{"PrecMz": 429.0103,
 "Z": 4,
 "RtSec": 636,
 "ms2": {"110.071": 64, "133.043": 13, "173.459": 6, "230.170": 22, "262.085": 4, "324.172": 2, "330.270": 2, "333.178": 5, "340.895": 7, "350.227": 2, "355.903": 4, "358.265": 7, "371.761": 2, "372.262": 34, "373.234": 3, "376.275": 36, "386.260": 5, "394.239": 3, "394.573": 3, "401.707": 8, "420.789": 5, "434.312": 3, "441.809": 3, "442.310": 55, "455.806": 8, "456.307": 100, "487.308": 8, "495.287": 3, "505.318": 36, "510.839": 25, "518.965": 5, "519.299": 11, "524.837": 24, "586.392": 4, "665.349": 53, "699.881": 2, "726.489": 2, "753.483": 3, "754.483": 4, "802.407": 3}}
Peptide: (+229.16)-GVK(+229.16)PAHC(+57.02)EK(+229.16)
Confidence in the match: probable, 90%
Modifications: a TMT 6/10/11-plex tag on the N-terminus, a TMT 6/10/11-plex tag on K3, carbamidomethylation on C7 and a TMT 6/10/11-plex tag on K9 | Formula: C67[13C]12H132N17[15N]3O19S | Precursor mass error: +6.4 ppm | Bonds covered: 7 of 8 | Protein: Ketimine reductase mu-crystallin (CRYM, Q14894) | Location: 278-286 | Organism: Homo sapiens | Precursor neutral mass: 1712.012 Da
Peaks accounted for: 376.275: y1 +K(+229.16), 505.318: y2 +E, 665.349: y3 +C(+57.02), 333.178: y3++, 802.407: y4 +H, 401.707: y4++, 324.172: y6+++ +PA, 386.260: b2 +(+229.16)-GV, 372.262: b3++ +K(+229.16), 420.789: b4++ +P, 456.307: b5++ +A, 524.837: b6++ +H, 350.227: b6+++, 487.308: y2-H2O, 726.489: b3-NH3, 358.265: a2, 110.071: immonium H, 133.043: immonium C(cam), 230.170: tag ion

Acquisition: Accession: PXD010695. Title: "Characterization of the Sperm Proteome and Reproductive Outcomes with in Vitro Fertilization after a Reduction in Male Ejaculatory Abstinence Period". Organism of origin: Homo sapiens. Sample details: material: sperm from semen; clinical group: normal. Proteins were proteolysed with trypsin. Data were collected with HCD fragmentation on Orbitrap Fusion.